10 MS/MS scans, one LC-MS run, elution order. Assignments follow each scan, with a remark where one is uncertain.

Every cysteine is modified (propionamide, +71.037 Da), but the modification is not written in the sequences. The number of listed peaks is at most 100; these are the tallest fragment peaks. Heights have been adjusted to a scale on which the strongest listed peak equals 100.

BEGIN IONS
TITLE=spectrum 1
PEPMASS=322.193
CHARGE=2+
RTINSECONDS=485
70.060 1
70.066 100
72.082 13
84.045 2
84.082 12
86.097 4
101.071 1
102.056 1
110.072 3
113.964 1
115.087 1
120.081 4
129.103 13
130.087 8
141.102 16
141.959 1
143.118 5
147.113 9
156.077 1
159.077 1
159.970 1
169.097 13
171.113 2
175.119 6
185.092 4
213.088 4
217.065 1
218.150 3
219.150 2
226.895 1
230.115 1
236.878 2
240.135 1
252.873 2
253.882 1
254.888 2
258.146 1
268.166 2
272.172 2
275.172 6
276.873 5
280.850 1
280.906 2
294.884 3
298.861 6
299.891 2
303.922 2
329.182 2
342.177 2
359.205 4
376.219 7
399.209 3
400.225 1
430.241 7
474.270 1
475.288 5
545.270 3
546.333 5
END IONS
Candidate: PAVTGAK
Confidence: high
Taxon: Homo sapiens
Annotation:
70.066  Imm-P
141.102  a2+
169.097  b2+
129.103  y1-H2O+
72.082  Imm-V
84.082  Imm-K-NH3
147.113  y1+
130.087  y1-NH3+
376.219  y4+
275.172  y3+
475.288  y5+
143.118  internal AV-CO
218.150  y2+
268.166  b3+
171.113  internal AV
329.182  internal AVTG
230.115  internal TGA
258.146  y3-NH3+
159.077  internal TG

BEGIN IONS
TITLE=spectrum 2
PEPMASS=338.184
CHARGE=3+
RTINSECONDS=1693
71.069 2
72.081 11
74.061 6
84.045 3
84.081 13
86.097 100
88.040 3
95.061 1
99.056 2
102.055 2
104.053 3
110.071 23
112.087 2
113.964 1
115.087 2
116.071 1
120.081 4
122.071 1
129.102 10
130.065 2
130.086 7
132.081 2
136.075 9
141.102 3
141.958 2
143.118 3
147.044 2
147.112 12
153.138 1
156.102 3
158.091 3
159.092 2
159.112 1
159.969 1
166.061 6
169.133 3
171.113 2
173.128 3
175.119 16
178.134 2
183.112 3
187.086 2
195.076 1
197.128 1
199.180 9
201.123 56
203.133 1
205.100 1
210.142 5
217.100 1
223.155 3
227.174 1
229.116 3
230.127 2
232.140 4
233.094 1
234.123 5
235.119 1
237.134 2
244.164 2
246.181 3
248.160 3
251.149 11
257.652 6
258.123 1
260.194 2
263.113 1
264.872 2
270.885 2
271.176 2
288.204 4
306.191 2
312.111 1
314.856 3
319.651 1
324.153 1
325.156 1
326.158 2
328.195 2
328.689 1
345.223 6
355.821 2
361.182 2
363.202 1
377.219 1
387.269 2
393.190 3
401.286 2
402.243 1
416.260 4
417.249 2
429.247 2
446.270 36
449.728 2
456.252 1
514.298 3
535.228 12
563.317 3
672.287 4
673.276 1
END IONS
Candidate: LLLHCEGR at M+1
Confidence: fairly high
Taxon: Homo sapiens
Annotation:
86.097  Imm-L/I
110.071  Imm-H
175.119  y1+
535.228  y4+
199.180  a2+
232.140  y2+
672.287  y5+
393.190  y6++
158.091  y1-NH3+
84.045  Imm-E-H2O
112.087  Imm-R-NH3
361.182  y3+
102.055  Imm-E
449.728  y7++
227.174  b2+

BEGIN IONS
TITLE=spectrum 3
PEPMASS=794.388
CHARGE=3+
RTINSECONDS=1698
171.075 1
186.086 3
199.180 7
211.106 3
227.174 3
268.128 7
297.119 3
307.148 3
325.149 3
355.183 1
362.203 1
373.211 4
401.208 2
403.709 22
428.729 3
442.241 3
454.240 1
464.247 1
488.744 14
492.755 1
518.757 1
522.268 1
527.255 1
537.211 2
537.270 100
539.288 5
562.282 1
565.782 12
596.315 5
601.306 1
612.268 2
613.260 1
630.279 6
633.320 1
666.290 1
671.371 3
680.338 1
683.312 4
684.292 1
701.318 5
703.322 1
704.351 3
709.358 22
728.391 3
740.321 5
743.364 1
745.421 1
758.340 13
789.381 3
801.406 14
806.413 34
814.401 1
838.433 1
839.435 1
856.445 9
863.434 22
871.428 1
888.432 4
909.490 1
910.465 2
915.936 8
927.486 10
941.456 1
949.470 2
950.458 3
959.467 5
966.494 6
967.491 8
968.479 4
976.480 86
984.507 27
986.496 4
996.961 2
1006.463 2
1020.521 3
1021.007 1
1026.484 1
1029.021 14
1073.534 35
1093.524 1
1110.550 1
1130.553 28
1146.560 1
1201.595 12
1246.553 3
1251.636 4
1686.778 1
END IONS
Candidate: ANGQENGHVKVNGDASPAAAESGAK at M+2
Confidence: low
Alternative assignments: ANGQENGHVKVN[Deamidated]GDASPAAAESGAK at M+1, low; ANGQEN[Deamidated]GHVKVNGDASPAAAESGAK at M+1, very low
The extra dalton could be deamidation or an isotope peak.
Taxon: Homo sapiens
Annotation for the leading candidate:
801.406  y9+
959.467  y11+
888.432  y10+
704.351  y8+
186.086  b2+
401.208  y9++
871.428  y10-NH3+
562.282  y6+
941.456  y11-H2O+
633.320  y7+
362.203  y4+

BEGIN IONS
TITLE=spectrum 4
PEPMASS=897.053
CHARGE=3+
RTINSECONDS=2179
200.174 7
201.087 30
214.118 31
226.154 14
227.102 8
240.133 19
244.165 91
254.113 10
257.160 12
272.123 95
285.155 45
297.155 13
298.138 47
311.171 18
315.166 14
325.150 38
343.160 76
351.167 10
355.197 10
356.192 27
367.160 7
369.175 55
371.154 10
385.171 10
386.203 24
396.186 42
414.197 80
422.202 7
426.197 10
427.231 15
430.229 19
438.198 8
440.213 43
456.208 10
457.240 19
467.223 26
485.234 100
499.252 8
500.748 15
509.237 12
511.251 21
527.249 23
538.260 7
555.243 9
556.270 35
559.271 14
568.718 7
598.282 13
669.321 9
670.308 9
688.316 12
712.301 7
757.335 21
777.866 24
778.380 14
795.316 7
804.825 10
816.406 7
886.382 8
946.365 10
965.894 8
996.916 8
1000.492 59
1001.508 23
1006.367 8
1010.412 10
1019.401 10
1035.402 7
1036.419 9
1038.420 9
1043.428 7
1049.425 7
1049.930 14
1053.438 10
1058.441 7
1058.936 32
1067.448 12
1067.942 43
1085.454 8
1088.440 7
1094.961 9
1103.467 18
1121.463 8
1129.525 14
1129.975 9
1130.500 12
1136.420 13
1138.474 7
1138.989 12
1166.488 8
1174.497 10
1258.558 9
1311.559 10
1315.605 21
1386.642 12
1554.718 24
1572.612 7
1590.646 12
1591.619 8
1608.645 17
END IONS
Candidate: AAEAAAAPAESAAPAAGEEPSKEEGEPK plus an iron(III) ion in place of three protons (+52.911 Da), site not determined
Confidence: fairly high
Taxon: Homo sapiens
Annotation:
485.234  b6+
272.123  b3+
244.165  y2+
414.197  b5+
343.160  b4+
1000.492  y9+
285.155  internal AAAA
396.186  b5-H2O+
325.150  b4-H2O+
556.270  b7+
1058.936  y21-NH3++
214.118  internal AAA
201.087  internal AE
467.223  b6-H2O+
777.866  y15++
1554.718  y15+
386.203  a5+
1315.605  y12+
457.240  a6+
240.133  internal AAP
430.229  y4+
311.171  internal AAAP
500.748  y9++
1129.525  y10+
559.271  y5+
315.166  a4+
226.154  y2-H2O+
297.155  internal PAAG
1067.448  y21++
1386.642  y13+
688.316  y6+
355.197  y3-H2O+
254.113  b3-H2O+
426.197  internal PAAGE
555.243  internal PAAGEE
670.308  y6-H2O+
227.102  internal EP
1121.463  b24-H2O++
1138.474  y23++
816.406  y7+
538.260  b7-H2O+
1058.441  y21-H2O++

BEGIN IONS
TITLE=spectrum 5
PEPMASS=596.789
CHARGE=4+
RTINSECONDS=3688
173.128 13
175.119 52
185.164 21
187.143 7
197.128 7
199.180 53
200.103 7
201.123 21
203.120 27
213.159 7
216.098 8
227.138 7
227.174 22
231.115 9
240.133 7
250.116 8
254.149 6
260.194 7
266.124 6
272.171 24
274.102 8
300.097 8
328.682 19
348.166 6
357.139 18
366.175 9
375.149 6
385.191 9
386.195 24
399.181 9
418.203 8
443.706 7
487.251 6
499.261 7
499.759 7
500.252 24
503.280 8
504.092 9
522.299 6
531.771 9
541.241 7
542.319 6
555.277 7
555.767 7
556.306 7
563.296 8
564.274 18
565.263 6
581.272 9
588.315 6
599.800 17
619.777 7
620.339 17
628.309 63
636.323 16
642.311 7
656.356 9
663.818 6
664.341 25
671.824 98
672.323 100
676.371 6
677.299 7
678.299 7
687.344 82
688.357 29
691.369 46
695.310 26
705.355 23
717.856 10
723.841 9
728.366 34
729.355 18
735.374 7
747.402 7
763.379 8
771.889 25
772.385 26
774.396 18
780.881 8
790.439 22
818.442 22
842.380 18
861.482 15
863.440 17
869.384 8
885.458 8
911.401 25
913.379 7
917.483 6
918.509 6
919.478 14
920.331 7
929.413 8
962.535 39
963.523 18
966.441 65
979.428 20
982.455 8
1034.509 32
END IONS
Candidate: N[Deamidated]LHQSNFSLSGAQIDDNNPRR
Confidence: fairly high
Taxon: Homo sapiens
Annotation:
672.323  y12++ iso1
671.824  y12++
628.309  y11++
175.119  y1+
728.366  y13++
695.310  b6+
772.385  y14++ iso1
771.889  y14++
911.401  b8-H2O+
500.252  y8++
386.195  y6++
201.123  a2+
328.682  y5++
842.380  b7+
564.274  y9++
599.800  y10++
366.175  b3+
656.356  y5+
581.272  b5+
216.098  internal SGA
763.379  y14-NH3++
982.455  y8-NH3+
869.384  y7-NH3+
929.413  b8+
555.767  y9-NH3++
677.299  b6-H2O+
443.706  y7++
555.277  y9-H2O++
565.263  b10++
348.166  b6++
542.319  y4+

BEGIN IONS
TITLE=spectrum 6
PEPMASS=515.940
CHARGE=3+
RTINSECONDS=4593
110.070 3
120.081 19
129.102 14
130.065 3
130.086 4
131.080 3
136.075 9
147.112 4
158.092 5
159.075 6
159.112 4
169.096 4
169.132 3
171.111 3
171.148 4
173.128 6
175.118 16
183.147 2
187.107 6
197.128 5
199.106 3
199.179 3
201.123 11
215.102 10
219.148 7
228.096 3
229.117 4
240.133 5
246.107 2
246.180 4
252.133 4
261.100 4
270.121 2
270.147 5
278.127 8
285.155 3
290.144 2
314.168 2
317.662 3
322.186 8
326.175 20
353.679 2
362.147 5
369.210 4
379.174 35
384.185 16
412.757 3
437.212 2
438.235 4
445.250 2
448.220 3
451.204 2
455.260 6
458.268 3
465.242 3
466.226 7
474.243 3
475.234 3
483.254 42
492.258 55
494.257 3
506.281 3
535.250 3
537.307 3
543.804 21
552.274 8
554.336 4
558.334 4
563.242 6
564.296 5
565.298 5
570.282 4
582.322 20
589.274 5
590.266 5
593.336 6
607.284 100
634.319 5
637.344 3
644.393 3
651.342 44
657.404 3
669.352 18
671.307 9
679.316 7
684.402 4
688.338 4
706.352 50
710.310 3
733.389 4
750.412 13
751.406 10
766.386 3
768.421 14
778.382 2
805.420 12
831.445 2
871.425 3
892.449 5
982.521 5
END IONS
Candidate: VPTANVSVVDLTCR[Deamidated]
Confidence: fairly high
Taxon: Homo sapiens
Annotation:
651.342  b7-H2O+
483.254  b5+
582.322  b6+
669.352  b7+
384.185  internal PTAN
768.421  b8+
750.412  b8-H2O+
751.406  b8-NH3+
679.316  y5+
466.226  b5-NH3+
455.260  a5+
159.075  y1-NH3+
565.298  b6-NH3+
158.092  y1-H2O+
197.128  b2+
982.521  b10+
270.147  internal PTA
369.210  b4+
252.133  internal PTA-H2O
169.132  a2+
465.242  b5-H2O+
285.155  internal ANV
778.382  y6+
451.204  y3+
314.168  internal VVD

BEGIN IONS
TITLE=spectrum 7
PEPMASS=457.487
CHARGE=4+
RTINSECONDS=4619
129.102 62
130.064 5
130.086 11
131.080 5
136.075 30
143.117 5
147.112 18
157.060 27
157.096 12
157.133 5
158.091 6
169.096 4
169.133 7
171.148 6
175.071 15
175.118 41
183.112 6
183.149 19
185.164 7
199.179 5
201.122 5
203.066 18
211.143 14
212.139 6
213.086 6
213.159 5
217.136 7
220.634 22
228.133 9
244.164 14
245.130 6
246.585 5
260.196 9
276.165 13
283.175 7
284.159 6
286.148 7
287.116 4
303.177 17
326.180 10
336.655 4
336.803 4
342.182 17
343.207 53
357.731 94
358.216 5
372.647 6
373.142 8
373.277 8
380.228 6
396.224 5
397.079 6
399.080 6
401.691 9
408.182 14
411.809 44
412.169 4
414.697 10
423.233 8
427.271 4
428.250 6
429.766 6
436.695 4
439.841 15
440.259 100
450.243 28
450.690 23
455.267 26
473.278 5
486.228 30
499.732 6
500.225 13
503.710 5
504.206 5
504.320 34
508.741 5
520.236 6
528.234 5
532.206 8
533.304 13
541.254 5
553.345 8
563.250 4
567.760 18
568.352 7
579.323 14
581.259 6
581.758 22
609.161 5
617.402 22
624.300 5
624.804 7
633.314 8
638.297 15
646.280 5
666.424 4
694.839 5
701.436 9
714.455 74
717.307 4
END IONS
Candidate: GVALHRPDVYLLPPAR with an iron(III) ion in place of three protons (+52.911 Da); the site is not settled
Confidence: fairly high
Annotation:
440.259  y4+
129.102  a2+
343.207  y3+
175.118  y1+
136.075  Imm-Y
220.634  y4++
157.096  b2+
326.180  y3-NH3+
228.133  b3+
423.233  y4-NH3+
553.345  y5+
158.091  y1-NH3+
666.424  y6+

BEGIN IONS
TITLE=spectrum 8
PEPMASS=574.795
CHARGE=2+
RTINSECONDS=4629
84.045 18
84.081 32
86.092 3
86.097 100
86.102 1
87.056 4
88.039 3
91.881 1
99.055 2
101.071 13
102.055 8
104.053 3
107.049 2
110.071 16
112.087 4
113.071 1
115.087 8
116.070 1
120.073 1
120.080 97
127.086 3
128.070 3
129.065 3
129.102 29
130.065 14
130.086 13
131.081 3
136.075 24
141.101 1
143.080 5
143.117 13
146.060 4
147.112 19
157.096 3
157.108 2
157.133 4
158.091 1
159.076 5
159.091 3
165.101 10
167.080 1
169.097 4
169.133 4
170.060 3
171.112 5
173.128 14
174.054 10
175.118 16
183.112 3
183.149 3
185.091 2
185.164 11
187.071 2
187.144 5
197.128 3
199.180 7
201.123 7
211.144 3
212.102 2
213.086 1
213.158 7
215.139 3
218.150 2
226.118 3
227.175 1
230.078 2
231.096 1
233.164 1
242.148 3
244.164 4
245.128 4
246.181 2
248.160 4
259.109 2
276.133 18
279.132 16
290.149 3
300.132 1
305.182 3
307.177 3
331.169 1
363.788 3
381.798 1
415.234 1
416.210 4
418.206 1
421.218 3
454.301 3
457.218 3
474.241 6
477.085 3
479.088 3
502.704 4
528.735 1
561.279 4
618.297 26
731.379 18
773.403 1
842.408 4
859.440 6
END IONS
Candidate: AAFQLGSPW[Oxidation]R
Confidence: low
Alternative assignments: AAFQLGSP[Oxidation]WR, very low
Same sequence; the site is what is uncertain.
Annotation for the leading candidate:
86.097  Imm-L/I
120.080  Imm-F
618.297  y5+
731.379  y6+
84.045  Imm-Q-NH3
175.118  y1+
101.071  Imm-Q
115.087  a2+
474.241  y3+
859.440  y7+
143.080  b2+
112.087  Imm-R-NH3
842.408  y7-NH3+
561.279  y4+
290.149  b3+
457.218  y3-NH3+
421.218  y7-H2O++
159.091  Imm-W
157.108  y1-H2O+
418.206  b4+
158.091  y1-NH3+

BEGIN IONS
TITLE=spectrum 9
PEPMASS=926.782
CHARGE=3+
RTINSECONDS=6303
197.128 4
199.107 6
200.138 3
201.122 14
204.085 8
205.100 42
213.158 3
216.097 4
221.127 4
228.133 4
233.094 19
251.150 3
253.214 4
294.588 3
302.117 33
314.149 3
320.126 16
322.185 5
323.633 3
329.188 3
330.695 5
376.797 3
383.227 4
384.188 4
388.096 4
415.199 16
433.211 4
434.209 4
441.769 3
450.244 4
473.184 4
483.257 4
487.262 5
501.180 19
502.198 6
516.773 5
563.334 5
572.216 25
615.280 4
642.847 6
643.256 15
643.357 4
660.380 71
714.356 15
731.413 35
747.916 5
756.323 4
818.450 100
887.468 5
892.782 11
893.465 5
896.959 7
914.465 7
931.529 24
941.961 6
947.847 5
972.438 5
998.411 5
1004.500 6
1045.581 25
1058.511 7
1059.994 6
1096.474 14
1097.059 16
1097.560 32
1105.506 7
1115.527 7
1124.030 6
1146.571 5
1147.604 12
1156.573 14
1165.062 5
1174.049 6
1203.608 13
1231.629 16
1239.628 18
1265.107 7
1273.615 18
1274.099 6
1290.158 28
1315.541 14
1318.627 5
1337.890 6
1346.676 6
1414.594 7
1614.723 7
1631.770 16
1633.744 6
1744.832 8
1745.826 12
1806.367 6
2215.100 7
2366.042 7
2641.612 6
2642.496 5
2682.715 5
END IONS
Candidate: TMSIVSYNHLGN[Deamidated]NDGENLSAPLQFR
Confidence: low
Alternative assignments: TMSIVSYN[Deamidated]HLGNNDGENLSAPLQFR, very low; TMSIVSYNHLGNN[Deamidated]DGENLSAPLQFR, very low
Same sequence; the site is what is uncertain.
Taxon: Homo sapiens
Annotation for the leading candidate:
818.450  y7+
660.380  y5+
205.100  a2+
731.413  y6+
302.117  b3-H2O+
1045.581  y9+
931.529  y8+
233.094  b2+
1273.615  y23++
415.199  b4-H2O+
320.126  b3+
1231.629  y11+
201.122  internal SI
1745.826  y16+
1115.527  y20-NH3++
1265.107  y23-NH3++
1614.723  y15-H2O+
1346.676  y12+
1059.994  b20++
941.961  y17++
1124.030  y20++
972.438  b18-NH3++
563.334  y4+
1146.571  b10+
322.185  y2+
1318.627  b12+
1165.062  b22++
330.695  y5++
433.211  b4+
228.133  internal NL
450.244  y3+
643.357  y5-NH3+
251.150  internal HL
213.158  internal IV
200.138  internal NL-CO

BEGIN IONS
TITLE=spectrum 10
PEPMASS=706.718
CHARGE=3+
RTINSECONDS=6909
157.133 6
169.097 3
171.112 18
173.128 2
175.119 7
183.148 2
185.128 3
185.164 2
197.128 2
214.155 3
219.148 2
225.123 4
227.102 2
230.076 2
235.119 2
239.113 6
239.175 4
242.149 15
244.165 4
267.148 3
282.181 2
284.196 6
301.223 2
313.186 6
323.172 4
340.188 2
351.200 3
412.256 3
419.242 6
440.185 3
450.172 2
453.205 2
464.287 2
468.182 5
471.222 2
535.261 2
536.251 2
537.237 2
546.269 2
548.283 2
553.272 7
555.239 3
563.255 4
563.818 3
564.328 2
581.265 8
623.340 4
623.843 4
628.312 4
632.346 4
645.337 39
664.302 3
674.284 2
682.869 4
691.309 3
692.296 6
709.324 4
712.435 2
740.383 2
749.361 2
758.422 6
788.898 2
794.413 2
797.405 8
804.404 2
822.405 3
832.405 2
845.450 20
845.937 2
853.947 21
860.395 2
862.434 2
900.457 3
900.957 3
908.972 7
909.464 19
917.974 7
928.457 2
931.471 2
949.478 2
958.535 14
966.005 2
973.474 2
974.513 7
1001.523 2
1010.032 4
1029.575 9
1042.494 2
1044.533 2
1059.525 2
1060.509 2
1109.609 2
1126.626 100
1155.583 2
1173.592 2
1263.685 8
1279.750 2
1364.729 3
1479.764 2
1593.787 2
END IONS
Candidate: no reliable match

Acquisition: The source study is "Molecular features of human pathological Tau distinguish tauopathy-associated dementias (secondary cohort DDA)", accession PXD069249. Material from Homo sapiens was analysed. Experimental condition: material: brain tissue, Brodmann area 39; extract: sarkosyl-insoluble fraction; clinical group: corticobasal degeneration. Proteolysis was carried out with trypsin. Instrument and fragmentation method: Q Exactive HF, HCD.